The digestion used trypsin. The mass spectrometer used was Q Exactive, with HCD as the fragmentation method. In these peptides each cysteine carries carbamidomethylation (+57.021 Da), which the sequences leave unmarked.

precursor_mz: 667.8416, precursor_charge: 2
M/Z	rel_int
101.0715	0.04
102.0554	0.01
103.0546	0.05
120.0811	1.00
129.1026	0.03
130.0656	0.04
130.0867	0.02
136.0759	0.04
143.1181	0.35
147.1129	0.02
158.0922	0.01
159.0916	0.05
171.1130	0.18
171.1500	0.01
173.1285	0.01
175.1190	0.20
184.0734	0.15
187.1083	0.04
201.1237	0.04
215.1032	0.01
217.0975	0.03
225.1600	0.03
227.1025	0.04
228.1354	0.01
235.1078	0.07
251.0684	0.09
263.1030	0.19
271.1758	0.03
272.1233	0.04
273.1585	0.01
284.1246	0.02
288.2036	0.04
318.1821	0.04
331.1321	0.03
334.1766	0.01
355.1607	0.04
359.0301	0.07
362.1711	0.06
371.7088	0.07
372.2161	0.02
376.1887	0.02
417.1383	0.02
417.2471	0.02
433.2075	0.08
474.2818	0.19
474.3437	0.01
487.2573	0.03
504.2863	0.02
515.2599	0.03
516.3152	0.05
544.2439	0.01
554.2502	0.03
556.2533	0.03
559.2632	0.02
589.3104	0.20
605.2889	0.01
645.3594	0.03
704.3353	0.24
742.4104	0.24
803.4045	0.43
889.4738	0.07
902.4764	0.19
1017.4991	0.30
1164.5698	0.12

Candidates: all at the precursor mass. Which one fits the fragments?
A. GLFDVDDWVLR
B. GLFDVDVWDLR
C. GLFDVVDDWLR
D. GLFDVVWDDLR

C, sequence GLFDVVDDWLR.

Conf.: confident, 99%
Labelled peaks: imm(F) 120.0811, a2 143.1181, y1-NH3 158.0922, imm(W) 159.0916, b2 171.1130, y1 175.1190, internal-DV-CO 187.1083, internal-DV 215.1032, internal-FD-CO 235.1078, internal-FD 263.1030, y2-NH3 271.1758, y2 288.2036, b3 318.1821, internal-FDV 362.1711, internal-LFD 376.1887, internal-DDW 417.1383, b4 433.2075, y3 474.2818, y4 589.3104, y5 704.3353, y6 803.4045, y7 902.4764, y8 1017.4991, y9 1164.5698